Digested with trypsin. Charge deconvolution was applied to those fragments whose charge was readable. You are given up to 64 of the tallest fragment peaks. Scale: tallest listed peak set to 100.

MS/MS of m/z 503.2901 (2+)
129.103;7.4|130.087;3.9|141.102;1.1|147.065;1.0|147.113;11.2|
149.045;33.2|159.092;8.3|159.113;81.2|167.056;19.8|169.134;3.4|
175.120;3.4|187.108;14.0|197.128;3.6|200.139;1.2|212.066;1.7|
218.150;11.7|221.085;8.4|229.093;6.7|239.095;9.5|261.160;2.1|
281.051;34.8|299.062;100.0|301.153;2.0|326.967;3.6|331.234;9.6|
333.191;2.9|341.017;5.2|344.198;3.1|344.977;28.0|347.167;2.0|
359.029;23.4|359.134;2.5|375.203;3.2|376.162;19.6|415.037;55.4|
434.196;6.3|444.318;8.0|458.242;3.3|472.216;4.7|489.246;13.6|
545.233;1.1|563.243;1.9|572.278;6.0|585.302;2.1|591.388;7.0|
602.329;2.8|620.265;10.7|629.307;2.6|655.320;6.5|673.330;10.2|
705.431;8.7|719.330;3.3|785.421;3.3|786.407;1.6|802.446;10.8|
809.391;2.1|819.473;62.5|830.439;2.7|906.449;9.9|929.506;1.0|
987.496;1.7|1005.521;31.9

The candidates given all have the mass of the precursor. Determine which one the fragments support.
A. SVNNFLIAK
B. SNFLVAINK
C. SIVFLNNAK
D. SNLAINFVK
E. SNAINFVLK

SVNNFLIAK (A). Totals of matched b and y ions: 9 for A, 2 for B, 2 for C, 1 for D and 1 for E.

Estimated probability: 99%
Assigned peaks:
- a2, 159.113
- y7, 819.473
- internal NNF, 376.162
- b2, 187.108
- internal NNFL, 489.246
- y2, 218.150
- y1, 147.113
- y7-NH3, 802.446
- y3, 331.234
- y6, 705.431
- y4, 444.318
- y1-H2O, 129.103
- y5, 591.388
- y1-NH3, 130.087
- internal NFL, 375.203
- b3, 301.153
- y2-H2O, 200.139
- b5-NH3, 545.233